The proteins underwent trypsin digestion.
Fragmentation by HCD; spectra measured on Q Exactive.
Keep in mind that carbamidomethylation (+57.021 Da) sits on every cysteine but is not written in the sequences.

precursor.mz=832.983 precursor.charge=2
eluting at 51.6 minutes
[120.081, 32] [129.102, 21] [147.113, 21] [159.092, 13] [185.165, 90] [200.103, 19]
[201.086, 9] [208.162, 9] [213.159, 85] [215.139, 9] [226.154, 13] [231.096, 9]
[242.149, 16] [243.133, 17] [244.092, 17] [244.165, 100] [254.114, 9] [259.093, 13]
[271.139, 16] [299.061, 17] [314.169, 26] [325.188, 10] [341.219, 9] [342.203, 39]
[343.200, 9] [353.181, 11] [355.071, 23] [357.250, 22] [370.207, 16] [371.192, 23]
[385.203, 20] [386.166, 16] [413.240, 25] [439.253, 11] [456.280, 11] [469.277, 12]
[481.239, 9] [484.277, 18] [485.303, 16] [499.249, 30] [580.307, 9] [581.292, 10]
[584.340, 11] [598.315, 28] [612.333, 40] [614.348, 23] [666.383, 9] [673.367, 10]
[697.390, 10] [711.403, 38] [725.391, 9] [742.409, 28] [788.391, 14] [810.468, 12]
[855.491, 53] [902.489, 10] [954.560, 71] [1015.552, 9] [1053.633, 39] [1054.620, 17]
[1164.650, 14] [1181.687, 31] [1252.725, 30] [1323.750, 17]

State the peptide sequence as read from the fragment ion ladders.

Given a precursor m/z of 832.983 and a charge of 2+, the neutral mass equals 1663.951 Da.

y ions read from the C-terminal end; the starting point is water plus a proton (19.018):
y1 147.113: +128.095 = K
y2 244.165: +97.052 = P
y3 357.250: +113.085 = L/I
y4 485.303: +128.053 = Q
y5 614.348: +129.045 = E
y6 742.409: +128.061 = Q
y7 855.491: +113.082 = L/I
y8 954.560: +99.069 = V
y9 1053.633: +99.073 = V
y10 1181.687: +128.054 = Q
y11 1252.725: +71.038 = A
y12 1323.750: +71.025 = A
The whole peptide (MH+) lies 341.21 above the last y ion, matching an open gap

Take a proton (1.007) as the start and read the b series from the N-terminus:
b2 213.159: +212.152 = a gap consistent with L/I + V
b3 342.203: +129.044 = E
b4 413.240: +71.037 = A
b5 484.277: +71.037 = A
b6 612.333: +128.056 = Q
b7 711.403: +99.070 = V
b8 810.468: +99.065 = V

These singly charged ions give only part of the sequence: {212.152}EAAQVVLQEQLPK. L stands for leucine or isoleucine, which have the same mass.

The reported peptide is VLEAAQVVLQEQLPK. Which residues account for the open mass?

VL weighs 212.152, for the gap of 212.152.
Its calculated mass is 1663.951 Da, and the precursor gives 1663.951.

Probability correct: 0.99
Assigned peaks:
- 147.113: y1
- 244.165: y2
- 357.250: y3
- 485.303: y4
- 614.348: y5
- 742.409: y6
- 855.491: y7
- 954.560: y8
- 1053.633: y9
- 1181.687: y10
- 1252.725: y11
- 1323.750: y12
- 213.159: b2
- 342.203: b3
- 413.240: b4
- 484.277: b5
- 612.333: b6
- 711.403: b7
- 810.468: b8
- 129.102: y1-H2O
- 226.154: y2-H2O
- 1164.650: y10-NH3
- 185.165: a2
- 456.280: a5
- 584.340: a6
- 200.103: int. AQ
- 201.086: int. EA
- 215.139: int. LE-CO
- 242.149: int. LQ
- 243.133: int. LE
- 271.139: int. AAQ
- 314.169: int. LEA
- 341.219: int. VLQ
- 353.181: int. LQE-H2O
- 370.207: int. AAQV
- 371.192: int. LQE
- 386.166: int. QEQ
- 499.249: int. LQEQ